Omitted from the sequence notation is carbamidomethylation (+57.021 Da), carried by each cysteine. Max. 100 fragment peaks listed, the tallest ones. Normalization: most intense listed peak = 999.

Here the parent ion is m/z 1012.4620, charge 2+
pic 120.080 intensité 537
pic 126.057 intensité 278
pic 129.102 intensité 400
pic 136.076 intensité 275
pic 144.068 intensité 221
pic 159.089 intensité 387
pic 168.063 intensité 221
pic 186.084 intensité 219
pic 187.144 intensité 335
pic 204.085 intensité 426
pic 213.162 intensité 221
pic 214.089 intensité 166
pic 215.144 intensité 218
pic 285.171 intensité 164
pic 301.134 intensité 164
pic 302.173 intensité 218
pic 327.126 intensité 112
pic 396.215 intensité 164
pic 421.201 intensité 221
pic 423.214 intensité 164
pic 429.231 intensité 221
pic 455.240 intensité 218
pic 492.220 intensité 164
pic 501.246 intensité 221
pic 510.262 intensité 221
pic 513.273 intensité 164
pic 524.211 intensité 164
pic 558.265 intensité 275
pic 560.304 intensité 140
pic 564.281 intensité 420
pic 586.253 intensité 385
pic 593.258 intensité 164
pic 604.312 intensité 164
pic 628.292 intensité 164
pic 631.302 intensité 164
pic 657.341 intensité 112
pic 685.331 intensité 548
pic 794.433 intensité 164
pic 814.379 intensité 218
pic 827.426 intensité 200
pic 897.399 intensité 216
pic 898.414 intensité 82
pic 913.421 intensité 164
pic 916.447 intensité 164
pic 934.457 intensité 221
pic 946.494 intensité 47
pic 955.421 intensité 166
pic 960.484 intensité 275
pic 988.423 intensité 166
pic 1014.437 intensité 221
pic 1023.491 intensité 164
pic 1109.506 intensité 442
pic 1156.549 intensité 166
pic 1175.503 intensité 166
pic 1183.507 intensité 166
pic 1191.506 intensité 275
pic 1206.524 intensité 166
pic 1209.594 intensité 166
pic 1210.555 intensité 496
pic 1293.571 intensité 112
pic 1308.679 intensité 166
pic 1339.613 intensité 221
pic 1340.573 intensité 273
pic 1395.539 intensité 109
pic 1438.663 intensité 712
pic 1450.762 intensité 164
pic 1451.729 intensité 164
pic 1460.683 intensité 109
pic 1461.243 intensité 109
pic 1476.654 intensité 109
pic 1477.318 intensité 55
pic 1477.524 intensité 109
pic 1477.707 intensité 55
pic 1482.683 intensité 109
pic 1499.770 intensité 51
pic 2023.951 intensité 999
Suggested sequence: IDGHYVETPDFWGSWSK - good
Formula: C95H126N22O28
Mass error: -0.9 ppm
Cleavages seen: 6 of 16
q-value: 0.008
Protein's organism: Ornithodoros moubata
Order taken from the database: I1-D2, G3-Y5, P9-W12, G13-K17
Annotation:
| m/z | ion |
|---|---|
| 120.08 | Imm-F |
| 129.10 | y1-H2O |
| 136.08 | Imm-Y |
| 159.09 | Imm-W |
| 558.27 | a5 |
| 564.28 | y5 |
| 586.25 | b5 |
| 657.34 | a6 |
| 685.33 | b6 |
| 814.38 | b7 |
| 897.40 | b8-H2O |
| 898.41 | y15(2+) |
| 1109.51 | y9 |
| 1210.56 | y10 |
| 1339.61 | y11 |
| 1438.66 | y12 |

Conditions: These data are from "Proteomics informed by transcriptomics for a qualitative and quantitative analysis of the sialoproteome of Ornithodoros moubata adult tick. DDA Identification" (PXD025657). Sampled organism(s): Ornithodoros moubata. Recorded for this sample: material: saliva; time: adult. Peptides were generated by digestion with trypsin. The data come from TripleTOF 6600.